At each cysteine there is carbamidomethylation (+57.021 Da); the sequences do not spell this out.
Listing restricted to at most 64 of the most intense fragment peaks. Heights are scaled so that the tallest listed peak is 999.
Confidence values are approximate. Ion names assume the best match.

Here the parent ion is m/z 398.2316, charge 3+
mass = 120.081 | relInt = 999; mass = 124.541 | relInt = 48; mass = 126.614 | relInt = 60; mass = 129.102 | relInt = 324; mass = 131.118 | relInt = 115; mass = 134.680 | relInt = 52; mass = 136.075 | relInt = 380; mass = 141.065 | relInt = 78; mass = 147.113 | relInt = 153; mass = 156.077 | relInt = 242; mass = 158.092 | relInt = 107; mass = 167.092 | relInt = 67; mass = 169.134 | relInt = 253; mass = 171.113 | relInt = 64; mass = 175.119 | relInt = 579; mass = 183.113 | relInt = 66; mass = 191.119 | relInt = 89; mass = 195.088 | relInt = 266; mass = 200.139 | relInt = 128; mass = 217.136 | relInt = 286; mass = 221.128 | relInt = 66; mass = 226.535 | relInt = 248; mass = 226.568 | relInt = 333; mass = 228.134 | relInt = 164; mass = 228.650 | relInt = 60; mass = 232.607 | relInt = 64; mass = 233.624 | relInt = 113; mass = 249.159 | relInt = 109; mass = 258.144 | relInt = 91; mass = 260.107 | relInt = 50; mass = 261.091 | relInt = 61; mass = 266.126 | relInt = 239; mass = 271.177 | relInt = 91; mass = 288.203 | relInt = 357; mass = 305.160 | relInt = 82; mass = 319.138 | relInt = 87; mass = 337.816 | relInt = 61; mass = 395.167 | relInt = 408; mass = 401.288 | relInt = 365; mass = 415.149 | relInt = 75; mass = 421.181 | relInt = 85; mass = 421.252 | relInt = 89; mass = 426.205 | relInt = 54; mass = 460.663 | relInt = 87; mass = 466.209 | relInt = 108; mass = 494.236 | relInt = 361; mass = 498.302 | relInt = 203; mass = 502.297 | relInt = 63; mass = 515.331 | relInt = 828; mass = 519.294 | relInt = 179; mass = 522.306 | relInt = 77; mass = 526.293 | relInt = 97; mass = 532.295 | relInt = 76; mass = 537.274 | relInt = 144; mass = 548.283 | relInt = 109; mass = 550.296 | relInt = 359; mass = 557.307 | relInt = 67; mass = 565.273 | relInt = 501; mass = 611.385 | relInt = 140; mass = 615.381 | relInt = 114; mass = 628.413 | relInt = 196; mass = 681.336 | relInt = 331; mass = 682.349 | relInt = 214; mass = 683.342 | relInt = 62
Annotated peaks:
  175.119 y1
  288.203 y2
  401.288 y3
  515.331 y4
  628.413 y5
  195.088 b2
  266.126 b3
  395.167 b4
  494.236 b5
  565.273 b6
  158.092 y1-NH3
  271.177 y2-NH3
  498.302 y4-NH3
  611.385 y5-NH3
  167.092 a2
  537.274 a6
What it could be: {"GHAEVALNILR": 0.99}
Mods: none; Calculated monoisotopic mass: 1191.6724 Da; Error: +0.5 ppm; Intensity explained: 40%; Backbone bonds with an ion: 9 of 10; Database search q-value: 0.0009; Protein: L-erythro-3,5-diaminohexanoate dehydrogenase (CBS1_00035, A0ABX5QPB2); Residues: 321-331; Protein's organism: Fervidobacterium changbaicum; Measured neutral mass: 1191.673 Da

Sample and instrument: Biological source: Fervidobacterium changbaicum. Digestion was done with trypsin. The mass spectrometer used for acquisition was Orbitrap Exploris 480.